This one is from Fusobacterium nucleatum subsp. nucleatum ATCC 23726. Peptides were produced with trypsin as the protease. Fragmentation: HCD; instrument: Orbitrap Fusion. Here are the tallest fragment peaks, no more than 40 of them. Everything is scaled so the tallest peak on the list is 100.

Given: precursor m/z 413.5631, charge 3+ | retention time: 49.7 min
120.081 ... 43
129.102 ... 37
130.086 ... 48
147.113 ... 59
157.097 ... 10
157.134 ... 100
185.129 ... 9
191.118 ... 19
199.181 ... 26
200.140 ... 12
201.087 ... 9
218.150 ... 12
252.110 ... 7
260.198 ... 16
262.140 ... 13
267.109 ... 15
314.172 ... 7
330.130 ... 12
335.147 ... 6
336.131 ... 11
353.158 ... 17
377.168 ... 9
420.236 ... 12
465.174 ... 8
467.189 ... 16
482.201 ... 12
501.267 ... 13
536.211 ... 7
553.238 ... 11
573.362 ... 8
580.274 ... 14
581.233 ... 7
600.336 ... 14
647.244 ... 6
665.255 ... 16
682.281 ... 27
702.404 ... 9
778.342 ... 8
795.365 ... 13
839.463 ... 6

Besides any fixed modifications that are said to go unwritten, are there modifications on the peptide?
Nope.

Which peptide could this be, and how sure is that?
AITNHEAELIK, probability 0.99

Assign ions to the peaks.
a2 157.134
y1 147.113
y1-NH3 130.086
y1-H2O 129.102
internal TNH 353.158
internal HEAE 467.189
y2 260.198
internal TNHE 482.201
internal EAE 330.130
y7++ 420.236
y6 702.404
b2 185.129
y5 573.362
internal AEL 314.172
y7 839.463
internal TNH-H2O 335.147

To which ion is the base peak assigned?
The ion a2 accounts for m/z 157.134: the first 2 residues (AI), charge 1+, minus CO.

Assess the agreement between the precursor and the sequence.
Error in ppm: +0.7 (calculated m/z 413.5628).

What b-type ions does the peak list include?
b2.